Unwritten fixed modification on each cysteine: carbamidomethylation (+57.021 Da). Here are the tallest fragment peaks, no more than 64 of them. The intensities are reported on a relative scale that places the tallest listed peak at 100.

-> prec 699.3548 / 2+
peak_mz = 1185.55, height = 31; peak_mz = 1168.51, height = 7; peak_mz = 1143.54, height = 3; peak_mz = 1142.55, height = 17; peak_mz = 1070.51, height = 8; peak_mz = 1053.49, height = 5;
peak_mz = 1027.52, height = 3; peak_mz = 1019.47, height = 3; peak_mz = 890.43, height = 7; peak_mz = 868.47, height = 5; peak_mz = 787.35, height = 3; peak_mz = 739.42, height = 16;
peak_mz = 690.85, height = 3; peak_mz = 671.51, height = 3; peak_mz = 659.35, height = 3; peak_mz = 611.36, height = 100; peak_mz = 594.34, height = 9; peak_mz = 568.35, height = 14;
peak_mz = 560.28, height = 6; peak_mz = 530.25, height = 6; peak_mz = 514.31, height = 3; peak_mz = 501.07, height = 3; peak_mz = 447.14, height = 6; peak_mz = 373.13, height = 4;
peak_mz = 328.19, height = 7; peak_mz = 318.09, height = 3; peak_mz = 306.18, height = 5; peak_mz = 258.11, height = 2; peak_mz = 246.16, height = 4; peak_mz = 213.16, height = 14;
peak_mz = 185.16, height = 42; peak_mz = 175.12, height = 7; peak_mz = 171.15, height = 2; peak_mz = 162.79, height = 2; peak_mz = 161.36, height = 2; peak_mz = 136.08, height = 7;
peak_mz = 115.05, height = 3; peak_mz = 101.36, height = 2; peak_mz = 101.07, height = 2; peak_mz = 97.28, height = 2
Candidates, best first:
1. LVDSDEQPPK(carb)AR	0.90
Calculated mass: 1396.6947 Da
Mass error: +0.3 ppm
Backbone bonds with an ion: 8 of 11
Assignments: y5 at 611.36, a2 at 185.16, y10 at 1185.55, y6 at 739.42, b2 at 213.16, y5-NH3 at 594.34, y10-NH3 at 1168.51, b3 at 328.19, y1 at 175.12, b5 at 530.25, DSDE internal at 447.14, y7 at 868.47, y9-NH3 at 1053.49, DEQ internal at 373.13, y2 at 246.16, DSD internal at 318.09, y4 at 514.31, b7 at 787.35, EQ internal at 258.11, imm(Q) at 101.07

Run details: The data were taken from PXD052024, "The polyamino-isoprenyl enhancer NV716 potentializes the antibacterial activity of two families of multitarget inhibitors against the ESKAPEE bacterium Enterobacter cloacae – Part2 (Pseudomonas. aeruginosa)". Organism(s): Pseudomonas aeruginosa BWHPSA046. Lysate (1 mg/mL) incubated with CyC32yne 200 µM or DMSO overnight; click reaction with desthiobiotin-PEG3-azide; acetone precipitation; streptavidin enrichment; in-gel trypsin digestion; nanoLC-MS/MS on Q Exactive Plus (HCD). The sample: strain: PAO1; material: total cell lysate; extract: streptavidin enrichment of desthiobiotin-clicked proteins. Digestion protease: trypsin. Mass spectrometer: Q Exactive Plus. Fragment m/z values are singly charged equivalents where a charge could be assigned, and as recorded otherwise.